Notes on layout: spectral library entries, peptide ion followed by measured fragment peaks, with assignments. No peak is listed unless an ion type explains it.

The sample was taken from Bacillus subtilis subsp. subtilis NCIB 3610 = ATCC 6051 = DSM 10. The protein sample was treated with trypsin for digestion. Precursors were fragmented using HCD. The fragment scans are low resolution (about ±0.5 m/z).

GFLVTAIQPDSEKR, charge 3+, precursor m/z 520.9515
    (205.1 m/z, 31) <b2>
    (286.2 m/z, 12) <y2-NH3>
    (303.1 m/z, 17) <y2>
    (318.2 m/z, 36) <b3>
    (414.3 m/z, 9) <y3-H2O>
    (421.7 m/z, 41) <y7-H2O^2 or y7-NH3^2>
    (430.2 m/z, 9) <y7^2>
    (464.4 m/z, 9) <b9^2>
    (572.9 m/z, 56) <y10^2>
    (679.1 m/z, 9) <y12^2>
    (731.3 m/z, 100) <y6>
    (732.4 m/z, 30) <y6 M+1>
    (859.5 m/z, 28) <y7>
Certainty: almost certain, 99%

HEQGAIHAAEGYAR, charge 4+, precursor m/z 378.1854
    (205.2 m/z, 8) <y3^2>
    (229.1 m/z, 10) <y2-NH3>
    (246.1 m/z, 100) <y2>
    (267.1 m/z, 20) <b2>
    (369.3 m/z, 45) <y7^2>
    (387.4 m/z, 57) <b7^2>
    (409.1 m/z, 23) <y3>
    (422.8 m/z, 35) <b8^2>
    (437.8 m/z, 6) <y8^2>
    (452.1 m/z, 8) <b4>
    (458.5 m/z, 20) <b9^2 or y13^3>
    (466.1 m/z, 21) <y4>
    (523.0 m/z, 15) <b5 or b10^2>
    (636.2 m/z, 20) <b6>
    (637.1 m/z, 6) <b6 M+1>
    (737.2 m/z, 5) <y7>
Certainty: almost certain, 99%

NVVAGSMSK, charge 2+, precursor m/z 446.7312
    (214.1 m/z, 42) <b2>
    (234.2 m/z, 29) <y2>
    (313.3 m/z, 12) <b3>
    (365.2 m/z, 11) <y3>
    (438.0 m/z, 12) <p-H2O^2>
    (509.4 m/z, 44) <y5>
    (580.2 m/z, 58) <y6>
    (581.3 m/z, 13) <y6 M+1>
    (679.2 m/z, 100) <y7>
    (680.3 m/z, 19) <y7 M+1>
Certainty: almost certain, 99%

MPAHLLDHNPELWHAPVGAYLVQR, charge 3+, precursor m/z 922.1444
    (300.1 m/z, 8) <b3>
    (419.2 m/z, 10) <b4-H2O>
    (437.2 m/z, 14) <b4>
    (515.4 m/z, 13) <y4 or b9^2>
    (522.2 m/z, 8) <a5>
    (550.2 m/z, 13) <b5>
    (606.0 m/z, 13) <y11^2>
    (628.6 m/z, 36) <b11^2>
    (663.2 m/z, 8) <b6>
    (678.2 m/z, 6) <y5>
    (685.1 m/z, 26) <b12^2>
    (732.3 m/z, 5) <y6-NH3>
    (778.2 m/z, 15) <b7 or b13^2>
    (806.3 m/z, 11) <y7>
    (807.3 m/z, 6) <y7 M+1>
    (868.5 m/z, 10) <y15^2>
    (882.3 m/z, 21) <b15^2>
    (905.4 m/z, 8) <y8>
    (915.2 m/z, 7) <b8>
    (916.3 m/z, 5) <b8 M+1>
    (994.4 m/z, 10) <y17^2>
    (1002.5 m/z, 100) <y9>
    (1003.6 m/z, 71) <y9 M+1>
    (1029.4 m/z, 15) <b9>
    (1030.5 m/z, 11) <b9 M+1>
    (1051.6 m/z, 5) <y18^2>
    (1073.6 m/z, 40) <y10>
    (1074.6 m/z, 28) <y10 M+1>
    (1108.4 m/z, 9) <b10-H2O or y19^2>
Certainty: almost certain, 99%

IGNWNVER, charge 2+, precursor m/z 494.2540
    (285.2 m/z, 13) <b3>
    (287.1 m/z, 3) <y2-NH3>
    (304.1 m/z, 14) <y2>
    (386.1 m/z, 2) <y3-NH3>
    (403.2 m/z, 15) <y3>
    (404.1 m/z, 3) <y3 M+1>
    (443.2 m/z, 4) <a4>
    (454.1 m/z, 2) <b4-NH3>
    (517.2 m/z, 44) <y4>
    (518.2 m/z, 9) <y4 M+1>
    (568.2 m/z, 2) <b5-NH3>
    (703.2 m/z, 37) <y5>
    (704.2 m/z, 10) <y5 M+1>
    (800.3 m/z, 4) <y6-NH3>
    (817.4 m/z, 32) <y6>
    (818.4 m/z, 8) <y6 M+1>
    (857.3 m/z, 21) <y7-NH3>
    (858.5 m/z, 6) <y7-NH3 M+1>
    (874.3 m/z, 100) <y7>
    (875.4 m/z, 33) <y7 M+1>
Certainty: almost certain, 99%

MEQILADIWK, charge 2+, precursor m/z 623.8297
    (233.1 m/z, 70) <a2>
    (261.1 m/z, 62) <b2>
    (315.3 m/z, 6) <y2-H2O>
    (333.2 m/z, 59) <y2>
    (361.1 m/z, 5) <a3>
    (371.1 m/z, 8) <b3-H2O>
    (389.1 m/z, 75) <b3>
    (390.1 m/z, 14) <b3 M+1>
    (446.2 m/z, 25) <y3>
    (447.1 m/z, 7) <y3 M+1>
    (474.2 m/z, 9) <a4>
    (484.9 m/z, 46) <y8-H2O^2>
    (502.2 m/z, 15) <b4>
    (561.2 m/z, 32) <y4>
    (562.3 m/z, 6) <y4 M+1>
    (632.3 m/z, 63) <y5>
    (633.2 m/z, 14) <y5 M+1>
    (745.4 m/z, 100) <y6>
    (746.3 m/z, 21) <y6 M+1>
    (858.4 m/z, 57) <y7>
    (859.5 m/z, 19) <y7 M+1>
    (968.4 m/z, 7) <y8-H2O>
    (969.5 m/z, 23) <y8-NH3>
    (970.6 m/z, 12) <y8-NH3 M+1>
    (986.5 m/z, 36) <y8>
    (987.6 m/z, 15) <y8 M+1>
    (1115.6 m/z, 15) <y9>
    (1116.5 m/z, 8) <y9 M+1>
Certainty: almost certain, 99%